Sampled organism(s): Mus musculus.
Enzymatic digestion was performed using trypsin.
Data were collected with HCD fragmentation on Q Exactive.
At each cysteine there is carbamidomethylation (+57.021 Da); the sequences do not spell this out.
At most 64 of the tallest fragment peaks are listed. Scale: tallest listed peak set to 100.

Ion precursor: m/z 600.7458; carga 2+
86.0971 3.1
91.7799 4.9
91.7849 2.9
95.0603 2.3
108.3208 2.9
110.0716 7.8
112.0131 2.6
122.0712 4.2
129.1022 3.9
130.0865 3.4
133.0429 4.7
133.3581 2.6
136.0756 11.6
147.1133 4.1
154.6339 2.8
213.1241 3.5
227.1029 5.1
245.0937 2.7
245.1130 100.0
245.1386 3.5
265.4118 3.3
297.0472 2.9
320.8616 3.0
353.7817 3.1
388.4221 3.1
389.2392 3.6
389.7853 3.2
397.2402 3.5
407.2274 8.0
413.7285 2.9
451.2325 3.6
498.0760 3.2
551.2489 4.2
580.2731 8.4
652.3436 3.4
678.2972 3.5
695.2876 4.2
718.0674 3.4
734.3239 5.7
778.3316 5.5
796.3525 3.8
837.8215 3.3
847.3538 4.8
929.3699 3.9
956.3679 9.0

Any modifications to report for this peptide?
No.

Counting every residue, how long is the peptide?
10 amino acid residues.

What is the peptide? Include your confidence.
ELAHEDTCPE
Conf.: almost certain

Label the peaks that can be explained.
245.11 y2 | 451.23 b4 | 580.27 b5 | 695.29 b6 | 796.35 b7 | 956.37 b8 | 227.10 y2-H2O | 778.33 b7-H2O | 86.10 Imm-L/I | 110.07 Imm-H | 133.04 Imm-C(cam)

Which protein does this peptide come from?
Odorant-binding protein 1b (Obp1b, A2AEP0), residues 162 to 171; number of other genes with the same peptide: 1.

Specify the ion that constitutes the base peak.
The peak at m/z 245.1130 is assigned to y2, which represents the last 2 residues (PE), charge 1+.

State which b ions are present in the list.
b4, b5, b6, b7 and b8.